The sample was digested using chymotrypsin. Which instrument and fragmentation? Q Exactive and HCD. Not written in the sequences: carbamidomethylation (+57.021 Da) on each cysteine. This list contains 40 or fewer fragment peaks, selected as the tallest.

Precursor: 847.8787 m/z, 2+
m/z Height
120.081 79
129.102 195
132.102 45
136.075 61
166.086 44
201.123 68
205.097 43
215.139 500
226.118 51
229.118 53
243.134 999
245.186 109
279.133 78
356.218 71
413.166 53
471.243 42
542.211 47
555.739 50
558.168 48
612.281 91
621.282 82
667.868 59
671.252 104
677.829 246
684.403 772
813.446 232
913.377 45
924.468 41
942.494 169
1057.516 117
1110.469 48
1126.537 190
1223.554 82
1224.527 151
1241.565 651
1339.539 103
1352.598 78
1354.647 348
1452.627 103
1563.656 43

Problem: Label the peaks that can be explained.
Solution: y1 (132.102), internal ID-CO (201.123), a2 (215.139), internal ID (229.118), b2 (243.134), y2 (245.186), b3 (356.218), b4 (471.243), b11-H3PO4 2+ (612.281), y11-H3PO4 2+ (621.282), y12-H3PO4 2+ (677.829), y6 (684.403), y7 (813.446), b8-H3PO4 (913.377), y8 (942.494), y9 (1057.516), y10-H3PO4 (1126.537), b11-H3PO4 (1223.554), y11-H3PO4 (1241.565), y11 (1339.539), b12-H3PO4 (1352.598), y12-H3PO4 (1354.647), y12 (1452.627), b13 (1563.656)

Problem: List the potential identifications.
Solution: IEIDS[Phospho]DEEPRGELL
P(correct): 99%

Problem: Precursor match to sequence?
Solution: Error in ppm: -1.1 (calculated m/z 847.8797).

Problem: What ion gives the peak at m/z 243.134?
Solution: The ion b2 gives the peak at m/z 243.134; it corresponds to the first 2 residues (IE), charge 1+.